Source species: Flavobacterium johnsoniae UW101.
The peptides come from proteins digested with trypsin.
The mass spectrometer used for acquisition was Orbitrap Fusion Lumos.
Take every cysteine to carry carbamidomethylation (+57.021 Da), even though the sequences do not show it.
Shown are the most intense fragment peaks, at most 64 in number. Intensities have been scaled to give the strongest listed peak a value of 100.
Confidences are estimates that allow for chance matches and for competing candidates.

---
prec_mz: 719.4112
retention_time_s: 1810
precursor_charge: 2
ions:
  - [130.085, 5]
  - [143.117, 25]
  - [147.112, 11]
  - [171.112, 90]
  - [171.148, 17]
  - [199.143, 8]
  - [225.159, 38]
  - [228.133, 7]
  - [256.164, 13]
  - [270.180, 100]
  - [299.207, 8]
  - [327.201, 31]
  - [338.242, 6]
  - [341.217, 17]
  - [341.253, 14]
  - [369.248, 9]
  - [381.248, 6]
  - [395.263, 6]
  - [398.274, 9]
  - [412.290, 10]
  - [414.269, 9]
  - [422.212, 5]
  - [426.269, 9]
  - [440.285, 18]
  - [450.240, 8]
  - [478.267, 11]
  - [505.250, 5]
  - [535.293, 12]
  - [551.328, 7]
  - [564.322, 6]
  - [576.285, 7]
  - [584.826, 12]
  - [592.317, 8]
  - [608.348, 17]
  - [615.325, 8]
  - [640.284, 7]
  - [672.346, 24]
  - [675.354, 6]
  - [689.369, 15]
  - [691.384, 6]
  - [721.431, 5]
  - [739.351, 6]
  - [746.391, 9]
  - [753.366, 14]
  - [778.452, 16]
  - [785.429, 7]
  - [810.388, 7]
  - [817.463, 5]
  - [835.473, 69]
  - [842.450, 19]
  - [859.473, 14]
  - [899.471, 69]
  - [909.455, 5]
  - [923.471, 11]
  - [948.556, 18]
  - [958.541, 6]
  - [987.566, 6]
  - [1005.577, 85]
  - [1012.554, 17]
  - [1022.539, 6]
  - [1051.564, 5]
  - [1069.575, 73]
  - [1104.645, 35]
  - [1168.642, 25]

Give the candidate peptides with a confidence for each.
VAVVGLGGLGHM[Oxidation]AIK
How sure: firm, 99%
Other possibilities: n/a

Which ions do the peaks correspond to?
y1-NH3 = 130.085; a2 = 143.117; y1 = 147.112; b2 = 171.112; internal VV-CO = 171.148; internal VV = 199.143; internal GLG = 228.133; internal VVG = 256.164; b3 = 270.180; internal AVVG = 327.201; internal LGGL = 341.217; a4 = 341.253; b4 = 369.248; a5 = 398.274; y4-CH4SO = 414.269; b5 = 426.269; y9^2 = 450.240; y4 = 478.267; y11^2 = 535.293; y5-CH4SO = 551.328; y12^2 = 584.826; y6-CH4SO = 608.348; y5 = 615.325; y6 = 672.346; y7-CH4SO = 721.431; y8-CH4SO = 778.452; y7 = 785.429; y9-CH4SO = 835.473; y8 = 842.450; y9 = 899.471; y10-CH4SO = 948.556; y11-CH4SO = 1005.577; y10 = 1012.554; y11 = 1069.575; y12-CH4SO = 1104.645; y12 = 1168.642

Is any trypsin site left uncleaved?
None present.

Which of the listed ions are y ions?
y1, y4, y5, y6, y7, y8, y9, y10, y11 and y12.

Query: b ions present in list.
b2, b3, b4 and b5.